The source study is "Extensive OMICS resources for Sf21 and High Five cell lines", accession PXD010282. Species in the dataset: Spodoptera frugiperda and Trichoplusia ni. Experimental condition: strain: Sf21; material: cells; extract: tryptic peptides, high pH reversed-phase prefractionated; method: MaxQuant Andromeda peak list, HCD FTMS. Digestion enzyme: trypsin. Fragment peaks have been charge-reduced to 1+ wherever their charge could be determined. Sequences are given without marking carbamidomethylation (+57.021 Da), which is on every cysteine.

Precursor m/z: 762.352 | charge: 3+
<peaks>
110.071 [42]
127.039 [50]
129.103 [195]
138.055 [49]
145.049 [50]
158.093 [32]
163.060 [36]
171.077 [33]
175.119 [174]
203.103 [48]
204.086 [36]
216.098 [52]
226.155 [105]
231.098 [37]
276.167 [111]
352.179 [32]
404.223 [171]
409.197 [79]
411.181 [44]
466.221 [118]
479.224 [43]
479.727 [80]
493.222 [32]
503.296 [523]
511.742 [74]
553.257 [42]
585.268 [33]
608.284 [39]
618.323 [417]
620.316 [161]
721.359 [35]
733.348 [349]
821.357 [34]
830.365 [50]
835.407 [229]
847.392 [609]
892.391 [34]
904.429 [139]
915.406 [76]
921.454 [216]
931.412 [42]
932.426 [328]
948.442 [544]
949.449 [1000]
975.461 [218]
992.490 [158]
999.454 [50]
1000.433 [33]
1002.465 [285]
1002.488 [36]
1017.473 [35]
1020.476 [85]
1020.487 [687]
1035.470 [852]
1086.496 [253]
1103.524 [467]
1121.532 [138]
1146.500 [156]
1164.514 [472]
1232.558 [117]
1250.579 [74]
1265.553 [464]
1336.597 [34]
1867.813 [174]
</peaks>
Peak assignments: y1 +R 175.119, y2 +T 276.167, y3 +Q 404.223, y4 +V 503.296, y5 +D 618.323, y6 +D 733.348, y7 +N 847.392, y8 +T 948.442, y9 +S 1035.470, y10 +E 1164.514, y11 +T 1265.553, y12 +A 1336.597, b2 +KP 226.155, b5 +QEH 620.316, b6 +T 721.359, b7 +N 835.407, b8 +N 949.449, b9 +A 1020.487, b10 +T 1121.532, b11 +E 1250.579, y1-NH3 158.093, y7-NH3 830.365, y8-NH3 931.412, y10-H2O 1146.500, b6-H2O^2 352.179, b7-H2O^2 409.197, b8-NH3 932.426, b10-H2O 1103.524, b11-H2O 1232.558, a8 921.454, a9 992.490, TE-CO internal 203.103, TN internal 216.098, TE internal 231.098, Imm-H 110.071
Candidates, best first:
* KPQEHTNNATESTNDDVQTR, probability 0.99
Formula: C90H145N31O39; Theoretical neutral mass: 2284.0316 Da; Protein's organism: Spodoptera frugiperda